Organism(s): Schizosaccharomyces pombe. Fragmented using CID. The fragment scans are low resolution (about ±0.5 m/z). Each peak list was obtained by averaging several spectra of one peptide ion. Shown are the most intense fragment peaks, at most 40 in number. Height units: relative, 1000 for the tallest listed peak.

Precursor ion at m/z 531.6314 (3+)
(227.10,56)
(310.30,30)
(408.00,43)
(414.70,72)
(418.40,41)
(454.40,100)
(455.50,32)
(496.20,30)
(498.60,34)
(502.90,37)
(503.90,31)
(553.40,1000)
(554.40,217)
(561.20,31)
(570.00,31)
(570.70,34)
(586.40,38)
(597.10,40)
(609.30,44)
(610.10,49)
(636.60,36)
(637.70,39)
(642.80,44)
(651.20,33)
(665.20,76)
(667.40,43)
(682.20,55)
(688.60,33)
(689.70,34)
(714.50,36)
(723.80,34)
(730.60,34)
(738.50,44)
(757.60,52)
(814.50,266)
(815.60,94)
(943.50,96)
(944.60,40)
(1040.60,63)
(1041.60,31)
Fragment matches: 310.30 (y2 +YK), 586.40 (y4 +YI), 757.60 (y6 +GN), 814.50 (y7 +G), 408.00 (y7^2+), 943.50 (y8 +E), 1040.60 (y9 +P), 454.40 (b4), 553.40 (b5 +V), 455.50 (b4 13C), 554.40 (b5 13C), 815.60 (y7 13C), 944.60 (y8 13C), 1041.60 (y9 13C)
Interpretation: RAIIVPEGGNYIYK
Estimated confidence: very strong, 99%
Other candidates: -
Mods: none; Calculated monoisotopic mass: 1591.8722 Da; Intensity explained: 66%; Protein match: Putative zinc protease mug138 (mug138, O14077); Species: Schizosaccharomyces pombe